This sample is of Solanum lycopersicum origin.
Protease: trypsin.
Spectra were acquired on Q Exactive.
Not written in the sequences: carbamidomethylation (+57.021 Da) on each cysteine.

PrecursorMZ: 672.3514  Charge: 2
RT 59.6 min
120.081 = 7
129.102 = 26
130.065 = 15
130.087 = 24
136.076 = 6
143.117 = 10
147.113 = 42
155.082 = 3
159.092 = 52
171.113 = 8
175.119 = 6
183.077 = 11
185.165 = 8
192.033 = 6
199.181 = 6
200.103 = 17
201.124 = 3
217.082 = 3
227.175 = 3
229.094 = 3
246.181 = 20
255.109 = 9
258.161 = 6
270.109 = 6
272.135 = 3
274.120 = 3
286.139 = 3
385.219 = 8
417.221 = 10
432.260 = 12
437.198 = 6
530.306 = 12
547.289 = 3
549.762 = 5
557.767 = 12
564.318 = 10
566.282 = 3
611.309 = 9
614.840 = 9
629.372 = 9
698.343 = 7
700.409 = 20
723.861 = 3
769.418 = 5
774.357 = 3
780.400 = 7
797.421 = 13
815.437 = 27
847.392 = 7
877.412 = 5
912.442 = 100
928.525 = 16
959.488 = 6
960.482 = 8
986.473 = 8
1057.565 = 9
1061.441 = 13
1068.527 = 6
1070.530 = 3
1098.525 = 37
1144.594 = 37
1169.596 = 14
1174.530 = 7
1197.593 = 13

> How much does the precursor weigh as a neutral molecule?
First m/z − 1.00728, then × 2: 1342.688 Da.

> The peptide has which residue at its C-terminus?
Residue: arginine (R).

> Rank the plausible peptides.
AQSEIDAVLGQGR - 99%

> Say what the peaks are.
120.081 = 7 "unassigned"
129.102 = 26 "unassigned"
130.065 = 15 "unassigned"
130.087 = 24 "unassigned"
136.076 = 6 "unassigned"
143.117 = 10 "unassigned"
147.113 = 42 "unassigned"
155.082 = 3 "unassigned"
159.092 = 52 "unassigned"
171.113 = 8 "unassigned"
175.119 = 6 "y1"
183.077 = 11 "b2-NH3"
185.165 = 8 "unassigned"
192.033 = 6 "unassigned"
199.181 = 6 "unassigned"
200.103 = 17 "b2"
201.124 = 3 "unassigned"
217.082 = 3 "unassigned"
227.175 = 3 "unassigned"
229.094 = 3 "unassigned"
246.181 = 20 "unassigned"
255.109 = 9 "unassigned"
258.161 = 6 "unassigned"
270.109 = 6 "b3-NH3"
272.135 = 3 "unassigned"
274.120 = 3 "unassigned"
286.139 = 3 "int DAV"
385.219 = 8 "unassigned"
417.221 = 10 "y4"
432.260 = 12 "unassigned"
437.198 = 6 "unassigned"
530.306 = 12 "y5"
547.289 = 3 "unassigned"
549.762 = 5 "unassigned"
557.767 = 12 "unassigned"
564.318 = 10 "unassigned"
566.282 = 3 "unassigned"
611.309 = 9 "unassigned"
614.840 = 9 "unassigned"
629.372 = 9 "y6"
698.343 = 7 "unassigned"
700.409 = 20 "y7"
723.861 = 3 "unassigned"
769.418 = 5 "unassigned"
774.357 = 3 "unassigned"
780.400 = 7 "unassigned"
797.421 = 13 "y8-H2O"
815.437 = 27 "y8"
847.392 = 7 "unassigned"
877.412 = 5 "unassigned"
912.442 = 100 "unassigned"
928.525 = 16 "y9"
959.488 = 6 "unassigned"
960.482 = 8 "unassigned"
986.473 = 8 "unassigned"
1057.565 = 9 "y10"
1061.441 = 13 "unassigned"
1068.527 = 6 "unassigned"
1070.530 = 3 "unassigned"
1098.525 = 37 "unassigned"
1144.594 = 37 "y11"
1169.596 = 14 "unassigned"
1174.530 = 7 "unassigned"
1197.593 = 13 "unassigned"

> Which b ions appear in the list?
b2.